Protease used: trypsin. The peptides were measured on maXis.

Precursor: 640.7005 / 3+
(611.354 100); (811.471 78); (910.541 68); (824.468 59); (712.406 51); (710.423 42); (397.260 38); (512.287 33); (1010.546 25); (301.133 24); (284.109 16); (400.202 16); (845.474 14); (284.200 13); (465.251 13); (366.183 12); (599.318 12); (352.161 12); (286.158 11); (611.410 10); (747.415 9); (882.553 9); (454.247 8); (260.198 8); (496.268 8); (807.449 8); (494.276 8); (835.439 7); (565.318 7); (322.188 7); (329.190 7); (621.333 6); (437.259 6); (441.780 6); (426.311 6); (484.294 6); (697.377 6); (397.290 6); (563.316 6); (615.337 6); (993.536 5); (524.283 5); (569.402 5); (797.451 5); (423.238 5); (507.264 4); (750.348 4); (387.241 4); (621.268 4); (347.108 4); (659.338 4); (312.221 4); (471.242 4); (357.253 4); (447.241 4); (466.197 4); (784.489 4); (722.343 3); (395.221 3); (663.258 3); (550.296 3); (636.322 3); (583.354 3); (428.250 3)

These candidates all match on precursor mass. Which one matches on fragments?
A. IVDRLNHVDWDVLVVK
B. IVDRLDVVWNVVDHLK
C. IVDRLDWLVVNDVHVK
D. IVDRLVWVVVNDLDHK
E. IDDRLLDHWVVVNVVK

Selected: B, IVDRLDVVWNVVDHLK.

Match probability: 99%
Peaks accounted for:
m/z 260.198: y2
m/z 286.158: VW internal
m/z 301.133: WN internal
m/z 352.161: VDH internal
m/z 397.260: y3
m/z 400.202: VWN internal
m/z 465.251: VDHL internal
m/z 484.294: b4
m/z 494.276: y4-18
m/z 512.287: y4
m/z 611.354: y5
m/z 710.423: y6
m/z 712.406: b6
m/z 807.449: y7-17
m/z 811.471: b7
m/z 824.468: y7
m/z 910.541: b8
m/z 1010.546: y8